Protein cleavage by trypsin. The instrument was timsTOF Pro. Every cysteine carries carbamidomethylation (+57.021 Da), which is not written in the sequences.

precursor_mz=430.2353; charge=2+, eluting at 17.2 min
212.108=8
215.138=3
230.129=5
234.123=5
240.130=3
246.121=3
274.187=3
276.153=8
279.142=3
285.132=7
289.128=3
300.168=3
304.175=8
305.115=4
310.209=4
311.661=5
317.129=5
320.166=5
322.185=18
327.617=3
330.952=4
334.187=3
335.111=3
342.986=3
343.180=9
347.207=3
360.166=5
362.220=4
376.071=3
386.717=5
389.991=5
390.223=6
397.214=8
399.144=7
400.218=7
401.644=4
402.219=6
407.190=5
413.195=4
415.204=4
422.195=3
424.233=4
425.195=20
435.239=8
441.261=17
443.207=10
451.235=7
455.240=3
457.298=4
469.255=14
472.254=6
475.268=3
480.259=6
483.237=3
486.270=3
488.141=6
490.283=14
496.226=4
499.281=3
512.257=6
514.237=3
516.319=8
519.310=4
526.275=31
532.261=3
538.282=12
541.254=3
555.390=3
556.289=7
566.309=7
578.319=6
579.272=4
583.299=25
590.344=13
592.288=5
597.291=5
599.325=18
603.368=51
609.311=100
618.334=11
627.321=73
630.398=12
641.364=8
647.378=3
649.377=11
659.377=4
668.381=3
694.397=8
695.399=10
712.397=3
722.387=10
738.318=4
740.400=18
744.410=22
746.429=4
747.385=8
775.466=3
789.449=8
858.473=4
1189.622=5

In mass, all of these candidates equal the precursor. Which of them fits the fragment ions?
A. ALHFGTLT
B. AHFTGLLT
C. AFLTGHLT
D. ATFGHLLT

Option A. Number of matched b and y ions: 6 for A, 3 for B, 3 for C and 4 for D.

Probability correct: 95%
Fragment matches: y5 at 538.282; b3 at 322.185; b4 at 469.255; b5 at 526.275; b6 at 627.321; b7 at 740.400; y2-H2O at 215.138; b3-H2O at 304.175; b4-H2O at 451.235; b6-H2O at 609.311; b7-H2O at 722.387; a4 at 441.261; a6 at 599.325; LHFG internal at 455.240